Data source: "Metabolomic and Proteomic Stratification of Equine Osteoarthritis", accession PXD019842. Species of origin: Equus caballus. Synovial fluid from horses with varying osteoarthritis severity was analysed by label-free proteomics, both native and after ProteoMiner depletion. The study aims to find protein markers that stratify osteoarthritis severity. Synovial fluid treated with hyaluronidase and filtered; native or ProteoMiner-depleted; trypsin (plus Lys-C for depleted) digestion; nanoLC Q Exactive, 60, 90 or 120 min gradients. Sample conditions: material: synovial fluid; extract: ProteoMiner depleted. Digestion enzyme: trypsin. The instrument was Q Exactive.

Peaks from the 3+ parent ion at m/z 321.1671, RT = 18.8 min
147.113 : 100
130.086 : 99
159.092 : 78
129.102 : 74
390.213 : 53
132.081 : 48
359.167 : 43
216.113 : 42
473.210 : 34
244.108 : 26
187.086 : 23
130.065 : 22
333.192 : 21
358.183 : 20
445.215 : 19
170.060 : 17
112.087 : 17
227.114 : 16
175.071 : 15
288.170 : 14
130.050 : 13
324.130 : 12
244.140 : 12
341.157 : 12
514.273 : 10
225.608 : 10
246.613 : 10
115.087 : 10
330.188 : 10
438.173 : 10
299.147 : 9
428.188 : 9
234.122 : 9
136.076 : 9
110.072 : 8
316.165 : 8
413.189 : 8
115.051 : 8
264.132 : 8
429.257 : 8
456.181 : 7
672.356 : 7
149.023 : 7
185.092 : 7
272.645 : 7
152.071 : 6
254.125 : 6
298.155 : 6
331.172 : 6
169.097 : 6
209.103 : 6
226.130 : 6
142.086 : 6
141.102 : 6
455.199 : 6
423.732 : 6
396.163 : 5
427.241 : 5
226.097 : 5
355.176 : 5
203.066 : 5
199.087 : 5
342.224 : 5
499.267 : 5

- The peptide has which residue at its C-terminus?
  Lysine (K)

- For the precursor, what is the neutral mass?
  A neutral mass of 960.479 Da follows from (m/z − 1.00728) × 3.

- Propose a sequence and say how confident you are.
  DSRNVGWK (prob. 99%)

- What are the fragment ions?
  112.09	imm(R-NH3)
129.10	y1-H2O
130.09	y1-NH3
147.11	y1
159.09	imm(W)
175.07	a2
203.07	b2
216.11	GW-CO internal
226.13	SR-H2O internal
244.11	GW internal
244.14	SR internal
316.17	y2-NH3
331.17	a3
333.19	y2
341.16	b3-H2O
358.18	SRN internal
359.17	b3
390.21	y3
423.73	y7²⁺
427.24	RNVG internal
445.22	a4
455.20	b4-H2O
456.18	b4-NH3
473.21	b4

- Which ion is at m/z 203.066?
  The peak at m/z 203.066 belongs to b2, i.e. the first 2 residues (DS), charge 1+.

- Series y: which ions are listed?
  y1, y2, y3 and y7.

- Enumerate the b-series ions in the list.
  b2, b3 and b4.